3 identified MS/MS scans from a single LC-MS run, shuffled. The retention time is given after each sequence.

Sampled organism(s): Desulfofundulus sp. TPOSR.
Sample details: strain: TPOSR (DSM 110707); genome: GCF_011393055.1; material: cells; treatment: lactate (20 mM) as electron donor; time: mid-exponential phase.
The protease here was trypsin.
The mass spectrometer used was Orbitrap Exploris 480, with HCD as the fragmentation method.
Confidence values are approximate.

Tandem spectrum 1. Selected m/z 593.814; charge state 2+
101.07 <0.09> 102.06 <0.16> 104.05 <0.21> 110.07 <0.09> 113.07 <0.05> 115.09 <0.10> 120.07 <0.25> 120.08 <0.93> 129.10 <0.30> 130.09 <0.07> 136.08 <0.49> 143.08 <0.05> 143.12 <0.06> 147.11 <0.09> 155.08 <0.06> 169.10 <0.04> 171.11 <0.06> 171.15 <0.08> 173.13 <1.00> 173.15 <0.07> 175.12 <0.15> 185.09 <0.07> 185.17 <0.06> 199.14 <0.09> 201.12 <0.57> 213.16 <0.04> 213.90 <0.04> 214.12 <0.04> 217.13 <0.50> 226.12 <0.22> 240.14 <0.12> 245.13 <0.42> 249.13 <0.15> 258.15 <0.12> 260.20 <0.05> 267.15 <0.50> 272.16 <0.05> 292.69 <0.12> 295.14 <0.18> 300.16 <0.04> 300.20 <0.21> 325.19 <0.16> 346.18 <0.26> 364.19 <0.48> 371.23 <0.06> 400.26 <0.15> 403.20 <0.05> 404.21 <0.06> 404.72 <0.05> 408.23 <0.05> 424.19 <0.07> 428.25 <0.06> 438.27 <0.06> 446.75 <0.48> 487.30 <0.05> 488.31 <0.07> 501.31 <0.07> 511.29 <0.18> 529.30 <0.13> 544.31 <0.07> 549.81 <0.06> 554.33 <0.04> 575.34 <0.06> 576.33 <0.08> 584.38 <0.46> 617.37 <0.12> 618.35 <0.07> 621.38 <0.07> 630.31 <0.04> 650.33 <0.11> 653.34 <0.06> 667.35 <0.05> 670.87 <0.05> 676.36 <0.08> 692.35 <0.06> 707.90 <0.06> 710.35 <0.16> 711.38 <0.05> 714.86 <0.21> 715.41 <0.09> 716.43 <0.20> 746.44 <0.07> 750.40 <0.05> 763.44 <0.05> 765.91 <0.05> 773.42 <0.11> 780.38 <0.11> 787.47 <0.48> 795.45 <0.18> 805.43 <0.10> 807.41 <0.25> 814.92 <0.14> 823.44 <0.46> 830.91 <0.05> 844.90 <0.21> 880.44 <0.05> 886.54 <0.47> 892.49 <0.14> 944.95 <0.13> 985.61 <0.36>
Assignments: Imm-F = 120.08, a_2 = 267.15, y_3 = 364.19, b_7 = 823.44, y_3-H2O = 346.18, y_1 = 120.07, b_2 = 295.14, a_7 = 795.45, b_6 = 710.35, y_1-H2O = 102.06, y_2-H2O = 249.13, internal KTGI = 400.26, y_8 = 892.49, b_7-H2O = 805.43, b_3 = 424.19, b_5 = 653.34, b_6-H2O = 692.35, y_7 = 763.44, internal TGI = 272.16
Peptide matches:
1) FFEKTGIPFT [0.99]
Retention time: 33.8 min

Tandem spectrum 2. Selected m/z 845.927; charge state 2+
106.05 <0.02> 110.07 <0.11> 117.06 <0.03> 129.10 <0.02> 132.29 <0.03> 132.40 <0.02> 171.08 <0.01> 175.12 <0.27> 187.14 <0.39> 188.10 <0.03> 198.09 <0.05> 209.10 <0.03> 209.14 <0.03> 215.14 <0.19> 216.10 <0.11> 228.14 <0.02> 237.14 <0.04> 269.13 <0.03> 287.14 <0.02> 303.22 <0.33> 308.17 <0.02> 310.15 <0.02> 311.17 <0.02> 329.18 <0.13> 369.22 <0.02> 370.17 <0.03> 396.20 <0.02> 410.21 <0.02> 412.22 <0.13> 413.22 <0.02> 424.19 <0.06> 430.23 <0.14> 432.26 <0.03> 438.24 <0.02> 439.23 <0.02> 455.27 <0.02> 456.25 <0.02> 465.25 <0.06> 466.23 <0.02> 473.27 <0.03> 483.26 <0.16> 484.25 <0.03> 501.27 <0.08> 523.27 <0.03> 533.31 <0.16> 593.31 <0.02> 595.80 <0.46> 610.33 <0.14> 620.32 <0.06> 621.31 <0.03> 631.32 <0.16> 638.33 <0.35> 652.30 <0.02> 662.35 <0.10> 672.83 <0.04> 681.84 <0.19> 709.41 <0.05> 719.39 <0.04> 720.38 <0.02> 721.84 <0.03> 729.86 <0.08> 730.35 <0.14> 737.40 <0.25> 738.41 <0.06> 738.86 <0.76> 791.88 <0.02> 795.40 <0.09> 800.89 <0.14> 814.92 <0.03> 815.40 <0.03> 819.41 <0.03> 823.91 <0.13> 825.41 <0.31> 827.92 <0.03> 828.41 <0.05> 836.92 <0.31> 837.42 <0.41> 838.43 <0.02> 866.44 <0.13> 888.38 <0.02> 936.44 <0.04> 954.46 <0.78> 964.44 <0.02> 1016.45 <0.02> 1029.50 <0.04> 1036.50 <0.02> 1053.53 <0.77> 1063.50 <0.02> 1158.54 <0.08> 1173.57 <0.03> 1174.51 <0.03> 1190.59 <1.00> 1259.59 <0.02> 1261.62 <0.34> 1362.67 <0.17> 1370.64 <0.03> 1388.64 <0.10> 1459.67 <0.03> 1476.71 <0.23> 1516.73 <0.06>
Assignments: y_9 = 1190.59, y_7 = 954.46, y_8 = 1053.53, y_12²⁺ = 738.86, y_9²⁺ = 595.80, p-NH3²⁺ = 837.42, a_2 = 187.14, b_6 = 638.33, y_10 = 1261.62, y_2 = 303.22, y_6 = 825.41, p-H2O²⁺ = 836.92, y_1 = 175.12, b_7 = 737.40, y_12 = 1476.71, y_11²⁺ = 681.84, b_2 = 215.14, y_11 = 1362.67, b_5-H2O = 483.26, y_10²⁺ = 631.32, y_4 = 533.31, y_12-NH3²⁺ = 730.35, b_4 = 430.23, a_6 = 610.33, b_3 = 329.18, b_4-H2O = 412.22, b_8 = 866.44, Imm-H = 110.07, internal NT = 216.10, y_5 = 662.35, b_12 = 1388.64, y_13²⁺ = 795.40, b_5 = 501.27, y_12-H2O²⁺ = 729.86, b_10 = 1158.54, internal NTAH = 424.19, b_6-H2O = 620.32, b_13 = 1516.73, a_7 = 709.41, internal NT-H2O = 198.09, y_7-H2O = 936.44, internal HV = 237.14, b_9 = 1029.50, y_11-H2O²⁺ = 672.83, b_7-H2O = 719.39, y_9-NH3 = 1173.57, internal AH = 209.10, internal NT-CO = 188.10, y_3 = 432.26, a_5 = 473.27, internal HV-CO = 209.14, internal NTA-H2O = 269.13, internal TAH = 310.15, y_8-NH3 = 1036.50, internal IN = 228.14, b_11 = 1259.59, internal AHV = 308.17, b_3-H2O = 311.17, internal NTA = 287.14
Peptide matches:
1) TINTAHVEYETEKR [0.99]
Retention time: 18.4 min

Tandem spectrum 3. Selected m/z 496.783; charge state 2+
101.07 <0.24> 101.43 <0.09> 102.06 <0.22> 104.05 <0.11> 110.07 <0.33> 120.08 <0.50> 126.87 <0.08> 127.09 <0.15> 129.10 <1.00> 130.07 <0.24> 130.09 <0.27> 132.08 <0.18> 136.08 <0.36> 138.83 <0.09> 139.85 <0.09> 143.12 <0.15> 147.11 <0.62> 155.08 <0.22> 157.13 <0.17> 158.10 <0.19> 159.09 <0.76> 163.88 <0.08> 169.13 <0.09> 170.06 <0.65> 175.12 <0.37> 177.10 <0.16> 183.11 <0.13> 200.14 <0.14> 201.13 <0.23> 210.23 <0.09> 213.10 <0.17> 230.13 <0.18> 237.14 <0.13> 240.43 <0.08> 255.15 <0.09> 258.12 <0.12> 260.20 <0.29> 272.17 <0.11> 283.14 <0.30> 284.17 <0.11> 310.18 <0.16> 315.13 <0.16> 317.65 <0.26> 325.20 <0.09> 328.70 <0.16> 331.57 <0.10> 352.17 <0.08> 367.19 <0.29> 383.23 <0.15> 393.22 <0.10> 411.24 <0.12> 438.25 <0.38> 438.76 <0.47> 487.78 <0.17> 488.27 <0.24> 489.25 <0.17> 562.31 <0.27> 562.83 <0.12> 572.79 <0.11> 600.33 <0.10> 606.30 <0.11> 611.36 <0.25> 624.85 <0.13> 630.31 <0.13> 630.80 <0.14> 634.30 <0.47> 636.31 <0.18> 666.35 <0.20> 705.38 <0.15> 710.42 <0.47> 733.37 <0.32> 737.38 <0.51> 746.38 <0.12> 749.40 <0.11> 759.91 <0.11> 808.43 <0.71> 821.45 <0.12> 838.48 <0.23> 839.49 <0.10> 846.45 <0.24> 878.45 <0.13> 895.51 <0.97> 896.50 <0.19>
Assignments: y_1-H2O = 129.10, y_8 = 895.51, y_1 = 147.11, b_6 = 634.30, y_6 = 710.42, Imm-H = 110.07, b_7 = 733.37, b_3 = 283.14, y_2 = 260.20, b_7²⁺ = 367.19, y_1-NH3 = 130.09, b_6²⁺ = 317.65, y_5 = 611.36, Imm-Q = 101.07, b_8 = 846.45, p-NH3²⁺ = 488.27, y_7 = 838.48, b_2 = 155.08, p-H2O²⁺ = 487.78, a_7 = 705.38, a_2 = 127.09, y_7-NH3 = 821.45, y_7-NH3²⁺ = 411.24, a_6 = 606.30, a_3 = 255.15, internal VDH = 352.17
Peptide matches:
1) PGQVDHVLK [0.99]
Retention time: 23.8 min